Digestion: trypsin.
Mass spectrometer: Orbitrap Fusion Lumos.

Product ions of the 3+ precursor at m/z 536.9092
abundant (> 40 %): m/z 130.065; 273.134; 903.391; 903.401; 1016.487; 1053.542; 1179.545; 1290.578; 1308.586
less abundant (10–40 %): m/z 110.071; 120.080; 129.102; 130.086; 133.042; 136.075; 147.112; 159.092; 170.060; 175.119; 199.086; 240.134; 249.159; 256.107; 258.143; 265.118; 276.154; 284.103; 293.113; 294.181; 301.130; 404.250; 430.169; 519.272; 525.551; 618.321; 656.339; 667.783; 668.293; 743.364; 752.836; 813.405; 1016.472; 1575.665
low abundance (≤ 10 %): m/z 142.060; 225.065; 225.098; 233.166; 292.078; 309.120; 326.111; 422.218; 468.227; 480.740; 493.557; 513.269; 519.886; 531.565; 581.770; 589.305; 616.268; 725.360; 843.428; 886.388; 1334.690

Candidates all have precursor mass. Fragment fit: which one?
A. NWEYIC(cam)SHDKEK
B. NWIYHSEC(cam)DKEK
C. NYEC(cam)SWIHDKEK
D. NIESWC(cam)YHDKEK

Answer: A
Matching the b and y ions to the spectrum gives 12 for A, 6 for B, 5 for C and 5 for D.

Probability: 0.99
What each peak is: 110.071 (immonium H), 129.102 (y1-H2O+), 130.086 (y1-NH3+), 133.042 (immonium C(cam)), 136.075 (immonium Y), 147.112 (y1+), 159.092 (immonium W), 225.098 (internal SH), 258.143 (y2-H2O+), 265.118 (internal EY-CO), 273.134 (a2+), 276.154 (y2+), 284.103 (b2-NH3+), 293.113 (internal EY), 301.130 (b2+), 404.250 (y3+), 430.169 (b3+), 519.272 (y4+), 581.770 (y9-NH3++), 656.339 (y5+), 725.360 (y6-H2O+), 743.364 (y6+), 903.401 (y7+), 1016.487 (y8+), 1179.545 (y9+), 1290.578 (y10-H2O+), 1308.586 (y10+)